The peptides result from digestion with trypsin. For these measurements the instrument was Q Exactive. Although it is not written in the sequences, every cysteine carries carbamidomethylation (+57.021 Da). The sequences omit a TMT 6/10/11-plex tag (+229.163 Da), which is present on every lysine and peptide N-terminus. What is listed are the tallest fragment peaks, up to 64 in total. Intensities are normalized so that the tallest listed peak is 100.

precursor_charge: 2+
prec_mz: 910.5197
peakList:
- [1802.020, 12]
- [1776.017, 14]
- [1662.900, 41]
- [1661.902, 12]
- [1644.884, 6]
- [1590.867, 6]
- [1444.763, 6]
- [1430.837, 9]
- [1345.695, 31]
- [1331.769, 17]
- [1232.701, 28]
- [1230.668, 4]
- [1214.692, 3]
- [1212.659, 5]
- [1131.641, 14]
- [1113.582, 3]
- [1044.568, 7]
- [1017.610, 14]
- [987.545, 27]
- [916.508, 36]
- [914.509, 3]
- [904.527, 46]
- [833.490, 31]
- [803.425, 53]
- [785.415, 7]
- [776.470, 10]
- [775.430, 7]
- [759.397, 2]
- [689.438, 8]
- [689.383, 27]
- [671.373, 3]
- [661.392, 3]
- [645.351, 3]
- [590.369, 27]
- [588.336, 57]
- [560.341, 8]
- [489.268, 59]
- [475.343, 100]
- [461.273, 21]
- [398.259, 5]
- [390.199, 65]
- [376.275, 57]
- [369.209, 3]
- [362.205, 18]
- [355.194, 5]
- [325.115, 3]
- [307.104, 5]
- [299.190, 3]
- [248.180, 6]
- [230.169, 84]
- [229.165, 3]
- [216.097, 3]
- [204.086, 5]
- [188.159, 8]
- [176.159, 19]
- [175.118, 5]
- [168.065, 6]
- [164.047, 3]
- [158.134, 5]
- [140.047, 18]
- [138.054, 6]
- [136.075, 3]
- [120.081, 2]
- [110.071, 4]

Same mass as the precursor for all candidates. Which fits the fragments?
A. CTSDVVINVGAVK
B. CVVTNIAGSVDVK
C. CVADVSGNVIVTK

B

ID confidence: 0.99
What each peak is:
376.28 → y1
475.34 → y2
590.37 → y3
689.44 → y4
776.47 → y5
833.49 → y6
904.53 → y7
1017.61 → y8
1232.70 → y10
1331.77 → y11
1430.84 → y12
390.20 → b1
489.27 → b2
588.34 → b3
689.38 → b4
803.43 → b5
916.51 → b6
987.55 → b7
1044.57 → b8
1230.67 → b10
1345.70 → b11
1444.76 → b12
1214.69 → y10-H2O
671.37 → b4-H2O
785.42 → b5-H2O
1113.58 → b9-H2O
1212.66 → b10-H2O
362.21 → a1
461.27 → a2
560.34 → a3
661.39 → a4
775.43 → a5
216.10 → TN internal
230.17 → cleaved tag